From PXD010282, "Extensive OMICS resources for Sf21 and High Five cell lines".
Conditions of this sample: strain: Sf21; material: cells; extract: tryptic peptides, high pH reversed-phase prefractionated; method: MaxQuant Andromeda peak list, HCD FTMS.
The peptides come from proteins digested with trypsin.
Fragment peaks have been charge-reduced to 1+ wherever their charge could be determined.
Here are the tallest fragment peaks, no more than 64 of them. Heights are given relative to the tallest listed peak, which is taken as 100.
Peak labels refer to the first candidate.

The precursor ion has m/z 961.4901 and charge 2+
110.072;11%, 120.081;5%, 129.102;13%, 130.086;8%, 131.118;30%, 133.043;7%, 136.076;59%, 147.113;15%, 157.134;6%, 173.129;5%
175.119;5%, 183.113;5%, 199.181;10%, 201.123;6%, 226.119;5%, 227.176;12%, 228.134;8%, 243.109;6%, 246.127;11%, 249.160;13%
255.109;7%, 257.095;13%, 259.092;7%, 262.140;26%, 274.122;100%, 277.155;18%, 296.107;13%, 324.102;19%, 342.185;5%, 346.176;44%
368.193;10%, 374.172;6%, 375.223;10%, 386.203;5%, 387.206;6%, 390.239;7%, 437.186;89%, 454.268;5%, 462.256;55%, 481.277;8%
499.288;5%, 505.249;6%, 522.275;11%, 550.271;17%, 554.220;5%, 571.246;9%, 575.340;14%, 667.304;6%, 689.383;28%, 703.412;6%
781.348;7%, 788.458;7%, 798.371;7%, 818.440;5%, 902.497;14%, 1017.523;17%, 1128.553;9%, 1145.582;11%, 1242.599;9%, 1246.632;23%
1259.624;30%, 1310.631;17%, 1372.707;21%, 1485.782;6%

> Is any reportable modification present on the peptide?
Yes, list carbamidomethylation on C2.

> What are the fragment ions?
y1-H2O (129.102), y1-NH3 (130.086), Imm-C(cam) (133.043), Imm-Y (136.076), y1 (147.113), internal IS-CO (173.129), internal IS-H2O (183.113), internal LL-CO (199.181), internal IS (201.123), internal LL (227.176), internal LN (228.134), internal NQ (243.109), a2 (246.127), internal YL-CO (249.160), y2 (262.140), b2 (274.122), internal YL (277.155), internal C[Carbamidomethyl]Y-CO (296.107), internal C[Carbamidomethyl]Y (324.102), y3 (375.223), internal YLL (390.239), b3 (437.186), y4 (462.256), a4 (522.275), b4 (550.271), y5 (575.340), y6 (689.383), y7 (788.458), y8 (902.497), y9 (1017.523), y10-NH3 (1128.553), y10 (1145.582), y11-NH3 (1242.599), y11 (1259.624), y12 (1372.707), y13 (1485.782)

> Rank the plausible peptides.
LC[Carbamidomethyl]YLLNQDNVNISLDK
Confidence: 0.99

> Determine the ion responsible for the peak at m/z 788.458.
The peak at m/z 788.458 is the ion y7, which here means the last 7 residues (VNISLDK), charge 1+.